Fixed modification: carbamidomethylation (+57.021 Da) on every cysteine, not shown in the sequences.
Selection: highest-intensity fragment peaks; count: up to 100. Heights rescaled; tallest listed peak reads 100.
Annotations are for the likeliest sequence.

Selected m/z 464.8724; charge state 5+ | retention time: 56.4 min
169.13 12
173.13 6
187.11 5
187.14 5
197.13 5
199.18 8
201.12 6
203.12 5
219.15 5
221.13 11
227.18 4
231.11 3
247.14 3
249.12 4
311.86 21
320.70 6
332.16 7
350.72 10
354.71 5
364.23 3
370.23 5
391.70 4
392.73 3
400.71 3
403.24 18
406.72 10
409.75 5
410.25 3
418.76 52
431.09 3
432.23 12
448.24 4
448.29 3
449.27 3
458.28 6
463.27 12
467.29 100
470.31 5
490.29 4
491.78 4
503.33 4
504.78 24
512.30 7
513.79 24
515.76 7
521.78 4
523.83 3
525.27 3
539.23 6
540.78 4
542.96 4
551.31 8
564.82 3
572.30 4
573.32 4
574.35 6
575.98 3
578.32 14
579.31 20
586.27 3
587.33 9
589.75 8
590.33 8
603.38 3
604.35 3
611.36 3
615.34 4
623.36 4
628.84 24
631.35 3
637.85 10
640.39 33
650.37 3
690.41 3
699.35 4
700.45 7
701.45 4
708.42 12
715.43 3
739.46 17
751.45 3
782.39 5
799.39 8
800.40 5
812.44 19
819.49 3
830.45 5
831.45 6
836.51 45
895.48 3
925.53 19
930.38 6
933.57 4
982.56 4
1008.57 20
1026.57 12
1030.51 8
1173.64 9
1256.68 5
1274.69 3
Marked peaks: 503.33 is y4, 640.39 is y5 +H, 320.70 is y5++, 739.46 is y6 +V, 370.23 is y6++, 836.51 is y7 +P, 418.76 is y7++, 933.57 is y8 +P, 467.29 is y8++, 311.86 is y8+++, 523.83 is y9++ +L, 574.35 is y10++ +T, 227.18 is b2 +IL, 364.23 is b3 +H, 812.44 is b6 +RYE, 406.72 is b6++, 925.53 is b7 +I, 463.27 is b7++, 1026.57 is b8 +T, 513.79 is b8++, 1173.64 is b9 +F, 587.33 is b9++, 1274.69 is b10 +T, 637.85 is b10++, 623.36 is y5-NH3, 409.75 is y7-H2O++, 410.25 is y7-NH3++, 458.28 is y8-H2O++, 1008.57 is b8-H2O, 504.78 is b8-H2O++, 578.32 is b9-H2O++, 1256.68 is b10-H2O, 628.84 is b10-H2O++, 199.18 is a2, 169.13 is int. PV-CO, 173.13 is int. LS-CO, 197.13 is int. PV, 201.12 is int. LS, 221.13 is int. TF-CO, 231.11 is int. TF-H2O, 249.12 is int. TF, 490.29 is int. PVHR, 586.27 is int. HRYE, 603.38 is int. PVHRL
Call: ILHRYEITFTLPPVHRLSK (very high, 99%)
PTMs: none; Formula: C109H174N30O26; Explained intensity: 67%; Cleavages seen: 12 of 18; Source protein: Adipose-secreted signaling protein (ADISSP, Q9GZN8); Residues: 60-78; Precursor neutral mass: 2319.326 Da

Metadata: Biological source: Homo sapiens. Experimental condition: strain: U2OS; treatment: untreated; time: 0 h; extract: His10-SUMO-2 conjugate purification (denaturing). Digestion protease: trypsin. Which fragmentation method? HCD.